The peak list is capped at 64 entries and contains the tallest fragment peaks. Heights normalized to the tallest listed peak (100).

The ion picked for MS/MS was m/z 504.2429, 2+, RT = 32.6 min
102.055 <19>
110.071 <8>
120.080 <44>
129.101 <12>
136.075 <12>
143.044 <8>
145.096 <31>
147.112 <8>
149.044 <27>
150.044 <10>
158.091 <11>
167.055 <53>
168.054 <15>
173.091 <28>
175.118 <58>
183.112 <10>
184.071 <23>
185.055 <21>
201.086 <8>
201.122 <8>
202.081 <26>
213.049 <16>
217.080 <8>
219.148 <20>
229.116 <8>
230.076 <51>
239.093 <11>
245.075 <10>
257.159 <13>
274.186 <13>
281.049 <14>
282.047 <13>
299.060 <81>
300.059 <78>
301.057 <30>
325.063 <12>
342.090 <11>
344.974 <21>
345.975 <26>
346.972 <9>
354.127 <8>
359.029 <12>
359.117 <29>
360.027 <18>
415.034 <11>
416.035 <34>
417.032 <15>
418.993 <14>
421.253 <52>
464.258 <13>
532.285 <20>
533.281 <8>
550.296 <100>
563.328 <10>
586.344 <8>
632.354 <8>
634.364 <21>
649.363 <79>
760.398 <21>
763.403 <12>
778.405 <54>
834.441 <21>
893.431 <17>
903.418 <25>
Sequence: NDEVEFVR
Assignment confidence: high
Runners-up: none
Backbone bonds with an ion: 7 of 7
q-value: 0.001
Protein: Uricase (Uox, P25688)
Protein positions: 11-18
Observed mass: 1006.471 Da
Residues the ladder does not order: none
Fragment assignments:
* 102.055 = immonium E
* 120.080 = immonium F
* 158.091 = y1-NH3+
* 175.118 = y1+
* 201.122 = int(EV-CO)
* 202.081 = a2+
* 213.049 = b2-NH3+
* 217.080 = int(DE-CO)
* 229.116 = int(EV)
* 230.076 = b2+
* 245.075 = int(DE)
* 257.159 = y2-NH3+
* 274.186 = y2+
* 342.090 = b3-NH3+
* 359.117 = b3+
* 421.253 = y3+
* 532.285 = y4-H2O+
* 550.296 = y4+
* 649.363 = y5+
* 760.398 = y6-H2O+
* 778.405 = y6+
* 893.431 = y7+

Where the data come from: Digestion: trypsin. Data acquired on Q Exactive HF-X.